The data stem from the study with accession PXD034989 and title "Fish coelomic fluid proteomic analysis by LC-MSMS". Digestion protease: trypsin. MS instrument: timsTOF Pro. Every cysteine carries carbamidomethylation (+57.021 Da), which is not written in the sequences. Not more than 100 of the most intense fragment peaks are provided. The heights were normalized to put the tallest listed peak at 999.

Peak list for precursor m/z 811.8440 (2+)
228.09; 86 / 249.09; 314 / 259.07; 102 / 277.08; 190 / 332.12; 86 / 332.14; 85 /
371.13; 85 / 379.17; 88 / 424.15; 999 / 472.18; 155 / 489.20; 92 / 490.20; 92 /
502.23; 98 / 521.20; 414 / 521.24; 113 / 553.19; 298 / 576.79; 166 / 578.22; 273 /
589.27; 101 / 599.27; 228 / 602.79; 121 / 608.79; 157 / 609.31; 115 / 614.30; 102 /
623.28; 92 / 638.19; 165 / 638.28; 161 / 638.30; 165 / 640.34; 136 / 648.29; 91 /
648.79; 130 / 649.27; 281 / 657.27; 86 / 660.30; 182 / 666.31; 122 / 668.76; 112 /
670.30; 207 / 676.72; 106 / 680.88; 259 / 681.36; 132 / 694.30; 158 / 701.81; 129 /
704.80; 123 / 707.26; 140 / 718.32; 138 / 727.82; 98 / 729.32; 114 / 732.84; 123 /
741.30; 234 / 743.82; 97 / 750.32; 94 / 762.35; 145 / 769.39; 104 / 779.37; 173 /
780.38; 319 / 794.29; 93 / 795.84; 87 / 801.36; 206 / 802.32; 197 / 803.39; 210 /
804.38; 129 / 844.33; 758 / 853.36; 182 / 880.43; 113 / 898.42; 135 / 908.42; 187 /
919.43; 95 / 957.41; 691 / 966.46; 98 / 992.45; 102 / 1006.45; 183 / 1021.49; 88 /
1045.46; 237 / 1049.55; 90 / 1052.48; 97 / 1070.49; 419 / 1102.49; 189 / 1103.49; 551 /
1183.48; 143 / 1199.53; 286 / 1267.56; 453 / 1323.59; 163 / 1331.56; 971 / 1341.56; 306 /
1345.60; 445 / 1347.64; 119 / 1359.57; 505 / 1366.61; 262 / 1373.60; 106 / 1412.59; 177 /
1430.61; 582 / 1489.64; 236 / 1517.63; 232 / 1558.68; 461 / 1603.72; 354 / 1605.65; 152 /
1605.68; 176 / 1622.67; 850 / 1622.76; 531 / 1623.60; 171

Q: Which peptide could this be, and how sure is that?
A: M[+15.9949]EFELLHEGPCASS (very high)

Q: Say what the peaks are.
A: [(424.15, "b(3)"), (1622.67, "prec"), (844.33, "y(8)"), (957.41, "y(9)"), (1430.61, "b(12)"), (1359.57, "b(11)"), (1070.49, "y(10)"), (521.20, "y(5)"), (249.09, "a(2)"), (1341.56, "b(11)-H2O"), (553.19, "b(4)"), (1199.53, "b(10)"), (578.22, "y(6)"), (1366.61, "b(12)-CH4SO"), (1045.46, "b(8)"), (1489.64, "a(13)"), (1517.63, "b(13)"), (277.08, "b(2)"), (1102.49, "b(9)"), (1412.59, "b(12)-H2O"), (779.37, "b(6)"), (707.26, "y(7)"), (898.42, "b(7)-H2O"), (729.32, "y(13)-H2O++"), (259.07, "b(2)-H2O"), (1052.48, "y(10)-H2O"), (750.32, "b(13)-H2O++"), (489.20, "b(4)-CH4SO")]

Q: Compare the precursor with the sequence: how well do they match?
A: The expected m/z is 811.8449, making the error -1.1 ppm.